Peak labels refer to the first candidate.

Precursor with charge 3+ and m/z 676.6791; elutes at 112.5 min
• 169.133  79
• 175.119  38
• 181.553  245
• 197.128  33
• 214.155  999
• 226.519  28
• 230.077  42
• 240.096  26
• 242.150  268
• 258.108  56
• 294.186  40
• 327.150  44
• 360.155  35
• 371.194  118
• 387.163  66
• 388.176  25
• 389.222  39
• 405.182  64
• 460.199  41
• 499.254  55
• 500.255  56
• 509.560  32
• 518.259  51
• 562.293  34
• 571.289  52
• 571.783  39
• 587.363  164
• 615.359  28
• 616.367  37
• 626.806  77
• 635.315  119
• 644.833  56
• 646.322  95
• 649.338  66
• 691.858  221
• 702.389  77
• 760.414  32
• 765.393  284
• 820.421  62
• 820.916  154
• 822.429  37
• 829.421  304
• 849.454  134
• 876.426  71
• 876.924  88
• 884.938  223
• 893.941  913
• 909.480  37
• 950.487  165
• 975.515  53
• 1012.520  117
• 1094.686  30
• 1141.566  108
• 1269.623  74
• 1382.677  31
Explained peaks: 175.119 (y1 +R); 587.363 (y5); 294.186 (y5++); 702.389 (y6 +D); 849.454 (y7 +F); 1012.520 (y8 +Y); 1141.566 (y9 +E); 571.289 (y9++); 1269.623 (y10 +Q); 635.315 (y10++); 691.858 (y11++ +L); 765.393 (y12++ +F); 829.421 (y13++ +Q); 893.941 (y14++ +E); 950.487 (y15++ +L); 242.150 (b2 +[Carbamidomethyl]-AL); 371.194 (b3 +E); 499.254 (b4 +Q); 646.322 (b5 +F); 626.806 (y10-NH3++); 820.421 (y13-H2O++); 820.916 (y13-NH3++); 884.938 (y14-H2O++); 214.155 (a2); 240.096 (int EQ-H2O); 258.108 (int EQ); 389.222 (int QFL); 518.259 (int LEQF)
Top candidate: [Carbamidomethyl]-ALEQFLQEYFDGNLKR
Match probability: 80%
Alternative assignments: none found
Precursor neutral mass: 2027.015 Da

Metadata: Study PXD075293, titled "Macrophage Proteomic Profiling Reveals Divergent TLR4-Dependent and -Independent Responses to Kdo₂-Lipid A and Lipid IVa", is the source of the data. The sample originates from Mus musculus. The sample: strain: immortalized bone-marrow-derived macrophages (iBMDM); material: cells; genotype: wild type; treatment: Pam3CSK4 priming then transfected Kdo2-lipid A (double stimulation); time: 6 h priming then 24 h transfection. Digestion of the proteins employed trypsin. The fragmentation method was HCD, and the measurements were made on LTQ Orbitrap Elite.